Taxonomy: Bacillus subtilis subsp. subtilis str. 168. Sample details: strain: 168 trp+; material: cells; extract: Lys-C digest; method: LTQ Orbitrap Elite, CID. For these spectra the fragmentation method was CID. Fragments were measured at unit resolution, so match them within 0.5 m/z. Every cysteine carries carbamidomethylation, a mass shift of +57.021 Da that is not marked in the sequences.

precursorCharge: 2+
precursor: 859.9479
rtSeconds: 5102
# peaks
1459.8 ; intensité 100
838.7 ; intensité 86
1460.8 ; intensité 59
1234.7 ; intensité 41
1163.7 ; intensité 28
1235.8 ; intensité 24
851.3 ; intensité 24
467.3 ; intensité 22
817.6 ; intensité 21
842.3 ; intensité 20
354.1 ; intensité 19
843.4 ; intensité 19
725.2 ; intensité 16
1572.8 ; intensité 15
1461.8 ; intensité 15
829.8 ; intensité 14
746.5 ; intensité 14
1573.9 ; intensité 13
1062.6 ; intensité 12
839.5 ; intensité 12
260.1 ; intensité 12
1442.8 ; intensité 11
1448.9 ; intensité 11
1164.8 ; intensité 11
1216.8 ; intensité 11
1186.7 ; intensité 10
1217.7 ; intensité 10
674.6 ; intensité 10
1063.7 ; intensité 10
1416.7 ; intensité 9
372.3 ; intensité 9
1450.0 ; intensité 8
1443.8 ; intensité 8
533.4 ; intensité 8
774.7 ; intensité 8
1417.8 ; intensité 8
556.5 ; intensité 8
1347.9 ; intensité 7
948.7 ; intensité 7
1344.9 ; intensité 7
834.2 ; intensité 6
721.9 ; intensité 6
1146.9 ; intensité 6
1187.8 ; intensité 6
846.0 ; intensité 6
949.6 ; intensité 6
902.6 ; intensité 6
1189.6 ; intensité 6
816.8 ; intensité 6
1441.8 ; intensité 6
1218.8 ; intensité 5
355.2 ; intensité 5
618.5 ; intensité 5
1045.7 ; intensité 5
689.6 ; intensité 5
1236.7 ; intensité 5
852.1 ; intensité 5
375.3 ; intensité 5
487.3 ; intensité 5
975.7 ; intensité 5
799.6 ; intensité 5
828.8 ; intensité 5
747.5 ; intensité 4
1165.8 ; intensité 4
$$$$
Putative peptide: [+43.0058]-GAVTIATNMAGRGTDIK
Reliability: fairly confident, 90%
Calculated monoisotopic mass: 1717.8781 Da
Share of listed intensity explained: 68%
Backbone bonds with an ion: 14 of 16
Species: Bacillus subtilis
Precursor neutral mass: 1717.881 Da
Order taken from the database: G1-A2, G13-T14
What each peak is: 260.1 y2, 375.3 y3, 533.4 y5, 689.6 y6, 746.5 y7, 817.6 y8, 948.7 y9, 1062.6 y10, 1163.7 y11, 1234.7 y12, 1347.9 y13, 674.6 y13²⁺, 1448.9 y14, 725.2 y14²⁺, 774.7 y15²⁺, 372.3 b4, 556.5 b6, 902.6 b9, 1186.7 b12, 1344.9 b14, 1459.8 b15, 1572.8 b16, 799.6 y8-H2O, 1045.7 y10-NH3, 1216.8 y12-H2O, 354.1 b4-H2O, 467.3 b5-H2O, 1441.8 b15-H2O, 1442.8 b15-NH3, 851.3 prec-H2O²⁺, 747.5 y7 13C, 1063.7 y10 13C, 1164.8 y11 13C, 1187.8 b12 13C, 1235.8 y12 13C, 1443.8 b15-NH3 13C, 1450.0 y14 13C, 1460.8 b15 13C, 1573.9 b16 13C